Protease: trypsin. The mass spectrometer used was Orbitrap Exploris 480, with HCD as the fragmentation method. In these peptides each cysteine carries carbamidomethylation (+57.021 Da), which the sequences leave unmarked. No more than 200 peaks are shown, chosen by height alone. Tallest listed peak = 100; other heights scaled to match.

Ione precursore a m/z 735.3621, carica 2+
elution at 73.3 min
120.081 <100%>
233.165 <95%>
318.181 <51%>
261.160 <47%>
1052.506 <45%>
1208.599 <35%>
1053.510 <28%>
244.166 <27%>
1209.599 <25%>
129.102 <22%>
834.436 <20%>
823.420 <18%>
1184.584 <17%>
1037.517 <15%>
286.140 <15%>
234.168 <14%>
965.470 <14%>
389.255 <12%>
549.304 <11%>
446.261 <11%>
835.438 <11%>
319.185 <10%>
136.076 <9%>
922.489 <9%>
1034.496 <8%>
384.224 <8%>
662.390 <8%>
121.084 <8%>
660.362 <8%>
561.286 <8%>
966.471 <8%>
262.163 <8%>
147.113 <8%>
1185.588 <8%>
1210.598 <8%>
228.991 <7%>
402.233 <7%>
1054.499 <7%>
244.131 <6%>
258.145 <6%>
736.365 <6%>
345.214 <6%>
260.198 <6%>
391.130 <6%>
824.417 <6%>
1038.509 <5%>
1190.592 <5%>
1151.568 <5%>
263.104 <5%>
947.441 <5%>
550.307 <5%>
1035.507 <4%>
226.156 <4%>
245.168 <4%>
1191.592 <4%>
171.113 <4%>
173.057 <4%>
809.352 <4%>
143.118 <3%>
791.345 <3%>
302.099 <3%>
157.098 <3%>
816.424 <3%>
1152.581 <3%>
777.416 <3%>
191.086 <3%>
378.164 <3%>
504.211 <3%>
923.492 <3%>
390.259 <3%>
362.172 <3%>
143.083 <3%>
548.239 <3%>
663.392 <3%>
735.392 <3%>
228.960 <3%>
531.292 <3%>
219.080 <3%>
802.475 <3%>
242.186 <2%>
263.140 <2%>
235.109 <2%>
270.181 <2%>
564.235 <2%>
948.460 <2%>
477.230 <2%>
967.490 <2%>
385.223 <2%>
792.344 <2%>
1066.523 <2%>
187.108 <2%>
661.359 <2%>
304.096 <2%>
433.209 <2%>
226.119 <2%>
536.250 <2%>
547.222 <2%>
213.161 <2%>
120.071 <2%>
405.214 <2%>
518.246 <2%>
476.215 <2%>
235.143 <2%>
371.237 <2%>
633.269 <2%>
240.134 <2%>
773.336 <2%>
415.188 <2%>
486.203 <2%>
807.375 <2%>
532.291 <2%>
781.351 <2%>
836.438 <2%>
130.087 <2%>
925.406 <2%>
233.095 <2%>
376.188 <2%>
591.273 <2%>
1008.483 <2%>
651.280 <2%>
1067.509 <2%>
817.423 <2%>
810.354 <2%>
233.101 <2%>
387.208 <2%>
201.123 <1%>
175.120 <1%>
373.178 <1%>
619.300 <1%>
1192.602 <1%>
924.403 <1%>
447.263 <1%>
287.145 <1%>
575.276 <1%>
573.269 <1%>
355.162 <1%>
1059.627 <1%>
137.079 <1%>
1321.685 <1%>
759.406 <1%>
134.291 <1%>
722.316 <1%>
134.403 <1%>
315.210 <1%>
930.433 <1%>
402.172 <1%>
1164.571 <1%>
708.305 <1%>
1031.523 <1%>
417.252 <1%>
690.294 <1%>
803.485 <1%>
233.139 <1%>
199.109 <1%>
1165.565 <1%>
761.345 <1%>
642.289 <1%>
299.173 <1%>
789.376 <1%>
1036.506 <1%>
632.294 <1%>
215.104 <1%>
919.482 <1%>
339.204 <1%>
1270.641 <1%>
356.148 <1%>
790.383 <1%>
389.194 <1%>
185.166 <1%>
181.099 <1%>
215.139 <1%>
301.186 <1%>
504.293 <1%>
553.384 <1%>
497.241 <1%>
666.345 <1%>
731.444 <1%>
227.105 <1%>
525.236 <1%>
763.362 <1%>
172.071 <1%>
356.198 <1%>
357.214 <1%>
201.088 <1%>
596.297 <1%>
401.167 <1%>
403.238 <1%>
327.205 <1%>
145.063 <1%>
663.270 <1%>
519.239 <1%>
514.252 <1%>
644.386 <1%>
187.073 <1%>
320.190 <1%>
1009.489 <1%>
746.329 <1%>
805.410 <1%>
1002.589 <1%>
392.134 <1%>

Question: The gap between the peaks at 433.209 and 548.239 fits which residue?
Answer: The gap is 115.030, which matches aspartate (D), residue mass 115.027.

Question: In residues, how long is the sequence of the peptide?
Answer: Residue count: 13.

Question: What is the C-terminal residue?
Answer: Lysine (K).

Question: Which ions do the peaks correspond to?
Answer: 147.113 -> y1 +K, 260.198 -> y2 +L, 446.261 -> y4 +GE, 561.286 -> y5 +D, 660.362 -> y6 +V, 823.420 -> y7 +Y, 922.489 -> y8 +V, 1037.517 -> y9 +D, 1184.584 -> y10 +F, 173.057 -> b2 +N[Deamidated]G, 286.140 -> b3 +I, 433.209 -> b4 +F, 548.239 -> b5 +D, 129.102 -> y1-H2O, 130.087 -> y1-NH3, 242.186 -> y2-H2O, 805.410 -> y7-H2O, 145.063 -> a2, 258.145 -> a3, 405.214 -> a4, 302.099 -> int. DGE, 318.181 -> int. GIF, 362.172 -> int. FDV, 376.188 -> int. IFD, 378.164 -> int. DVY, 401.167 -> int. VDGE, 525.236 -> int. FDVY, 120.081 -> imm(F), 136.076 -> imm(Y), 121.084 -> imm(F) iso1, 137.079 -> imm(Y) iso1, 287.145 -> b3 iso1, 319.185 -> int. GIF iso1, 320.190 -> int. GIF iso2, 447.263 -> y4 iso1, 661.359 -> y6 iso1, 824.417 -> y7 iso1, 923.492 -> y8 iso1, 1185.588 -> y10 iso1

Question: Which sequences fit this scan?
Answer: N[Deamidated]GIFDVYVDGELK (98%)

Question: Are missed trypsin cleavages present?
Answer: The peptide contains none.